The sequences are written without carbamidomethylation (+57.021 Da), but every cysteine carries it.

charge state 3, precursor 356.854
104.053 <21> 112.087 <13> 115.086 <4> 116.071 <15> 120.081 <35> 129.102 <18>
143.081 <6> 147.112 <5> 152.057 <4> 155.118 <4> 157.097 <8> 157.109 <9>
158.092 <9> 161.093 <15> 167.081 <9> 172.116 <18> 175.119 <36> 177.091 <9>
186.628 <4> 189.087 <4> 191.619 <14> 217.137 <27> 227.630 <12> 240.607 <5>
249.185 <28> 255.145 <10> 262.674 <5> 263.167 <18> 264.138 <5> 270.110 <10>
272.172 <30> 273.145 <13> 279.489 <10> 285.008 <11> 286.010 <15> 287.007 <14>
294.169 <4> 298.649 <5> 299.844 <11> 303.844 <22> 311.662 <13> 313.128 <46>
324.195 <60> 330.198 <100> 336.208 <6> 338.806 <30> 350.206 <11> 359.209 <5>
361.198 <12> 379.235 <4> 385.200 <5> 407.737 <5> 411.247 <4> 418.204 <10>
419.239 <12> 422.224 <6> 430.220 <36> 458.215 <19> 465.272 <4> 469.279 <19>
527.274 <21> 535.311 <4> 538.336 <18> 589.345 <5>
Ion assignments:
175.119: y1 +R
272.172: y2 +P
419.239: y3 +F
589.345: y5 +GL
157.109: b2^2 +RR
240.607: b3^2 +S(+79.97)
158.092: y1-NH3
255.145: y2-NH3
407.737: y7-H3PO4^2
191.619: b3-H3PO4^2
350.206: b6-H3PO4^2
324.195: prec-H3PO4^3
112.087: imm R-NH3
120.081: imm F
Proposed peptides: {"RRS(+79.97)GLFPR": "firm"}
PTMs: phosphorylation on S3; Chemical formula: C43H74N17O13P; Species: Homo sapiens; Observed mass: 1067.540 Da

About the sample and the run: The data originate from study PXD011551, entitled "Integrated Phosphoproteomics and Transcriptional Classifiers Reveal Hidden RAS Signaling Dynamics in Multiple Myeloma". This one is from Homo sapiens. Recorded for this sample: health: multiple myeloma; strain: AMO-1; extract: phosphopeptide enrichment (Fe3+-IMAC). Digestion of the proteins employed trypsin. Fragment spectra were generated by HCD and measured on Q Exactive Plus.